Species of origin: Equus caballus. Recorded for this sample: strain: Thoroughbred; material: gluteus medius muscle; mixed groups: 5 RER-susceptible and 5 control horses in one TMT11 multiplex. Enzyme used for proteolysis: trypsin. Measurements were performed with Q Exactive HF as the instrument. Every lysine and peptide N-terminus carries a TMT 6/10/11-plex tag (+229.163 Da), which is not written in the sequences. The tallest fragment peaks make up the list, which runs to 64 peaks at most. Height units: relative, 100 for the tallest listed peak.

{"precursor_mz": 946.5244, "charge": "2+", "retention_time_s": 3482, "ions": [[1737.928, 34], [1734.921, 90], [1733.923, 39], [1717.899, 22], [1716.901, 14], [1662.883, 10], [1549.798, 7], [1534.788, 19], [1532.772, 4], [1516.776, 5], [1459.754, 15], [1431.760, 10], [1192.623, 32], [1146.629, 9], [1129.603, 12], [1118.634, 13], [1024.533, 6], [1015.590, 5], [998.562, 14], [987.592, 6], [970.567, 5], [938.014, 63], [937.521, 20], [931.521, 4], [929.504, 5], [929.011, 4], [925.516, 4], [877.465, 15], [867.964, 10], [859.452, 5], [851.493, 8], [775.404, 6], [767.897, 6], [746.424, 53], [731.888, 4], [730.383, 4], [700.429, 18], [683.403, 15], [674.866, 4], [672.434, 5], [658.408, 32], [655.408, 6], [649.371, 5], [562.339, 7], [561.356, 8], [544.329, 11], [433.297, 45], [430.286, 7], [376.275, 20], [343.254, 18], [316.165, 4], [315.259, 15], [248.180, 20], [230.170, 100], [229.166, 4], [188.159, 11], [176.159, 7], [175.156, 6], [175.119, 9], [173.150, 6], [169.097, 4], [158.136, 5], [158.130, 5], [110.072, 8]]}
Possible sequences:
1. ISNRPAFMPSEGK (prob. 80%)
2. LSNRPAFMPSEGK (prob. 15%)
Leucine and isoleucine cannot be told apart here.
What each peak is (first sequence): y1 = 376.275, y2 = 433.297, y3 = 562.339, y4 = 649.371, y5 = 746.424, y6 = 877.465, y7 = 1024.533, y9 = 1192.623, y10^2+ = 674.866, y11^2+ = 731.888, y12 = 1549.798, y12^2+ = 775.404, b1 = 343.254, b2 = 430.286, b3 = 544.329, b4 = 700.429, b7 = 1015.590, b8 = 1146.629, b11 = 1459.754, b11^2+ = 730.383, b12 = 1516.776, y6-H2O = 859.452, y12-NH3 = 1532.772, b4-NH3 = 683.403, b6-NH3 = 851.493, b7-NH3 = 998.562, b8-NH3 = 1129.603, a1 = 315.259, a4 = 672.434, a7 = 987.592, a8 = 1118.634, a11 = 1431.760, p-H2O^2+ = 937.521, p-NH3^2+ = 938.014, int. PA = 169.097, int. PAF = 316.165, whole tag = 230.170